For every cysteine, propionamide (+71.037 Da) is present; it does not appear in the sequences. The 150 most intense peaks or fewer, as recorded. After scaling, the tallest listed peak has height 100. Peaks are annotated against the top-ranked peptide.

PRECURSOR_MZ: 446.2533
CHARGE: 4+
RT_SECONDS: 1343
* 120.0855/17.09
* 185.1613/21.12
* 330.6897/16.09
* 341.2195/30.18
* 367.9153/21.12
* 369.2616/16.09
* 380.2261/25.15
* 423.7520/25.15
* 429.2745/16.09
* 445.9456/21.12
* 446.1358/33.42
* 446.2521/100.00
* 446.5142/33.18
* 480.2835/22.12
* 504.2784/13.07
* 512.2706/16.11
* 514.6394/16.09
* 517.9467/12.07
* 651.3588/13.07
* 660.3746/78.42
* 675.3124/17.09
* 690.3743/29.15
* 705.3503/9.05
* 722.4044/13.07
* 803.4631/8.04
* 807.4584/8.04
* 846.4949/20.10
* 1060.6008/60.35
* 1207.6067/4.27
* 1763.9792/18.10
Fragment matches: y6 (660.3746); y6^2 (330.6897); y7^2 (380.2261); y8 (846.4949); y9^2 (480.2835); y10 (1060.6008); b3 (341.2195); b4 (504.2784); b5 (651.3588); b6-NH3 (705.3503); a2 (185.1613); precursor^4 (446.2521)
Possible identities:
* VIQYFATISVGGDKKR [99%]
Modifications: none
Elemental formula: C81H132N22O23
Calculated mass: 1780.9836 Da
Precursor mass error: +0.3 ppm
Explained intensity: 56%
Cleavages seen: 8 of 15
Order taken from the database: V1-Q3, G11-R16

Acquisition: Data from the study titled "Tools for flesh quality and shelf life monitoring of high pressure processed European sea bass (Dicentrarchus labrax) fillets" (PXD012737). Organism(s): Dicentrarchus labrax. Myofibrillar (Tris/DTT/SDS) or sarcoplasmic (Tris) muscle extracts, acrylamide alkylation, short-GeLC in-gel trypsin digestion, C18 cleanup; nanoLC ChromXP C18 45 min gradient, TripleTOF 5600, IDA library of pooled mixture then SWATH per pool. Protein digestion was performed with trypsin. The experiment used TripleTOF 5600 as its mass spectrometer.